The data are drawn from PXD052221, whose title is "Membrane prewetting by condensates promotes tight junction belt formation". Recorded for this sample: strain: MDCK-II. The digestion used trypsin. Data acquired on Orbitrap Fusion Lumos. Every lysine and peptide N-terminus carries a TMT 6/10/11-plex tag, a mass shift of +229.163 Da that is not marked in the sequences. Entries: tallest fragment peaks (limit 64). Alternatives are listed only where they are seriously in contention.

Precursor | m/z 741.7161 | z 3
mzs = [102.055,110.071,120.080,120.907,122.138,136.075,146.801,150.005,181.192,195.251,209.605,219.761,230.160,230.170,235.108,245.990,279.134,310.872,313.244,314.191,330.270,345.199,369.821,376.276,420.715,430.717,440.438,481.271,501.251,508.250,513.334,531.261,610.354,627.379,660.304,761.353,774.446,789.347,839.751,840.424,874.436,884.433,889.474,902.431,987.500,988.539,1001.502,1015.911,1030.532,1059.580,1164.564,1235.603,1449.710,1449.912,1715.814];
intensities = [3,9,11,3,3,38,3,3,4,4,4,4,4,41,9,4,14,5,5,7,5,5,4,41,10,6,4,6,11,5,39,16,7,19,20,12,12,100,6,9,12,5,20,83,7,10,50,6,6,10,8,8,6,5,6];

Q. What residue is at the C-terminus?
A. K (lysine).

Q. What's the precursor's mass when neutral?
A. 2222.126 Da, where the mass equals 3 times (m/z − 1.00728).

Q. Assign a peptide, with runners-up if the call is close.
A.
  DGEEEIVYAVDFNHK (0.99)

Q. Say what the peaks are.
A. y1 = 376.276, y2 = 513.334, y3 = 627.379, y3++ = 314.191, y4 = 774.446, y5 = 889.474, y6 = 988.539, y7 = 1059.580, b1 = 345.199, b3 = 531.261, b4 = 660.304, b5 = 789.347, b6 = 902.431, b7 = 1001.502, b8 = 1164.564, b9 = 1235.603, y3-NH3 = 610.354, a5 = 761.353, a6 = 874.436, YA internal = 235.108, E immonium = 102.055, H immonium = 110.071, F immonium = 120.080, Y immonium = 136.075, intact tag = 230.170